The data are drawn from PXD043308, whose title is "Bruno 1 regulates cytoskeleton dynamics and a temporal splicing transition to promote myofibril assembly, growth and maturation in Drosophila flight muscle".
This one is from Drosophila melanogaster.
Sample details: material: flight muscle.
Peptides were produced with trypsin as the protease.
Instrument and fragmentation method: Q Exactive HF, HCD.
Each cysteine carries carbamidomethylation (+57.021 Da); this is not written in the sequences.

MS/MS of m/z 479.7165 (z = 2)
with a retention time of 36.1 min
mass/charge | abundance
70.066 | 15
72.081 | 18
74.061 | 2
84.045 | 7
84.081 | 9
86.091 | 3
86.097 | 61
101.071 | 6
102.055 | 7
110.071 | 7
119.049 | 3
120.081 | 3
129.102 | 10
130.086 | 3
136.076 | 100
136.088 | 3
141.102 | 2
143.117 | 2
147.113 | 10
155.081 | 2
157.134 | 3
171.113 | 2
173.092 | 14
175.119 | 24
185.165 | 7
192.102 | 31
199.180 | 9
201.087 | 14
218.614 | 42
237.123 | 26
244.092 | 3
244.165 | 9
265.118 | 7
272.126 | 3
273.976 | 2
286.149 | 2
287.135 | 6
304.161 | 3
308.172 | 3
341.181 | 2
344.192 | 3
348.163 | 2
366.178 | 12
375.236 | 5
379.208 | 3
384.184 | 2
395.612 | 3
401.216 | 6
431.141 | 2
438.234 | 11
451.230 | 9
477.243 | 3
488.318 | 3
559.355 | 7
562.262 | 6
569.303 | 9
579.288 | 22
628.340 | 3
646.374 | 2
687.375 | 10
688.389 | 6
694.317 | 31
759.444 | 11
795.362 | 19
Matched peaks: {"y1": 175.119, "y2": 304.161, "y3": 451.230, "y4": 579.288, "y5": 694.317, "y6": 795.362, "b2": 265.118, "y2-H2O": 286.149, "y2-NH3": 287.135, "y4-NH3": 562.262, "a2": 237.123, "Imm-T": 74.061, "Imm-E-H2O": 84.045, "Imm-Q": 101.071, "Imm-E": 102.055, "Imm-F": 120.081, "Imm-Y": 136.076}
Leading candidate: YTDQFER
Reliability: confident, 99%
Not ruled out: nothing close
Modified residues: none | Molecular formula: C42H59N11O15 | Monoisotopic mass: 957.4192 Da | Error: -0.8 ppm | Cleavages seen: 6 of 6 | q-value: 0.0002 | From protein: GEO08987p1 (Dmel\CG5323, Q7JVK8) | Protein's organism: Drosophila melanogaster | Measured neutral mass: 957.418 Da | Order taken from the database: none